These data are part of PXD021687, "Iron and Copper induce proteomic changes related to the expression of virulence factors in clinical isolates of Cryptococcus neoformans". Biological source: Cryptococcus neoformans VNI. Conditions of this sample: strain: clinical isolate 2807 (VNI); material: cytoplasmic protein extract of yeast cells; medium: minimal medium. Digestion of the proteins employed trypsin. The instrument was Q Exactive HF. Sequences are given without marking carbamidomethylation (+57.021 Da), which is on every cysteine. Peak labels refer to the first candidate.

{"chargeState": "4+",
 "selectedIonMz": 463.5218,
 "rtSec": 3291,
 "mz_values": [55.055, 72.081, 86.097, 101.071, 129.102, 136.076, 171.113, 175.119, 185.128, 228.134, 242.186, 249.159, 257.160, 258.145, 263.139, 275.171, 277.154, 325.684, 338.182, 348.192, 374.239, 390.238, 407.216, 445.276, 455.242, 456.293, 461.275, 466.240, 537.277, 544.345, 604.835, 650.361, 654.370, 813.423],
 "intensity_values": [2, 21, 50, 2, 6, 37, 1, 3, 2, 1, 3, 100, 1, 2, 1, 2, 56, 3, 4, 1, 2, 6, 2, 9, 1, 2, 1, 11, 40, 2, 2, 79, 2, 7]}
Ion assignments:
275.17: y2
374.24: y3
445.28: y4
544.35: y5
242.19: b2
604.84: b12²⁺
654.37: b13²⁺
129.10: y1-H2O
257.16: y2-H2O
258.15: y2-NH3
72.08: imm. V
86.10: imm. L/I
101.07: imm. Q
Suggested sequence: IKVDGKPGQLGDVVAVQK (prob. 0.90)
Mods: none
Precursor error: -2.4 ppm
Cleavages seen: 6 of 17
Protein match: Large subunit ribosomal protein L22e (CNAG_06811, J9VK98)
Precursor neutral mass: 1850.058 Da